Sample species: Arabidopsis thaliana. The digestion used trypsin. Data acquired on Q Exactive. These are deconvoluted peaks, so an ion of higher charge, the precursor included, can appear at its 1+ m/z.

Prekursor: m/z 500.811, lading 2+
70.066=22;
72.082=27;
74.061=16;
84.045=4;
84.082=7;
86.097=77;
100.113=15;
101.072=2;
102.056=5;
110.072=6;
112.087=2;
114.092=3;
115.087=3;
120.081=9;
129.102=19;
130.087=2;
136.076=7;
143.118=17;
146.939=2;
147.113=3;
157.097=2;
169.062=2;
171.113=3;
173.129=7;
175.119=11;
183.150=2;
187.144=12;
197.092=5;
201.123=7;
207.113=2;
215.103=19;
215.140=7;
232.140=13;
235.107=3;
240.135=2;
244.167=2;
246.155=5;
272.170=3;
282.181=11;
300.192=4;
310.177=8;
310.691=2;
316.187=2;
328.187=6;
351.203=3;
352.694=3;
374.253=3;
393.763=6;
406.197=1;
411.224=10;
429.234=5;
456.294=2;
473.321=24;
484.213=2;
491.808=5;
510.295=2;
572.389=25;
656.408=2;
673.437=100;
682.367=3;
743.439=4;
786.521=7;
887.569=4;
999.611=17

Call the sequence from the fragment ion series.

With a charge of 2+, the precursor at m/z 500.811 amounts to 999.607 Da as a neutral molecule.

From a start of water plus a proton (19.018), the y ions read from the C-terminal end:
y1 175.119: +156.101 = R
y2 246.155: +71.036 = A
y3 374.253: +128.098 = K
y4 473.321: +99.068 = V
y5 572.389: +99.068 = V
y6 673.437: +101.048 = T
y7 786.521: +113.084 = L/I
y8 887.569: +101.048 = T
Difference between MH+ and the last y ion: 113.05 = A with the terminal +42.01

b-ion ladder, read starting at the N-terminus, from a single proton (1.007):
b2 215.103: +214.096 = a gap that may be D + V (this step gives no order)
b3 328.187: +113.084 = L/I
b4 429.234: +101.047 = T

Result: (+42.01)-ATITVVKAR, 999.608 Da (calculated). The steps do not tell L from I, so the letters chosen there are not shown by the ladders.

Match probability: 0.99
Labelled peaks: Imm-V 72.08 | Imm-T 74.06 | Imm-K-NH3 84.08 | Imm-L/I 86.10 | Imm-R-NH3 112.09 | internal-TV-CO 173.13 | y1 175.12 | internal-TI-CO 187.14 | b2-H2O 197.09 | internal-TV 201.12 | b2 215.10 | internal-TI 215.14 | y2 246.16 | a3 300.19 | b3-H2O 310.18 | internal-TIT 316.19 | b3 328.19 | y3 374.25 | y7^2 393.76 | b4-H2O 411.22 | b4 429.23 | y4-NH3 456.29 | y4 473.32 | parent-H2O^2 491.81 | b5-H2O 510.30 | y5 572.39 | y6-NH3 656.41 | y6 673.44 | y7 786.52 | y8 887.57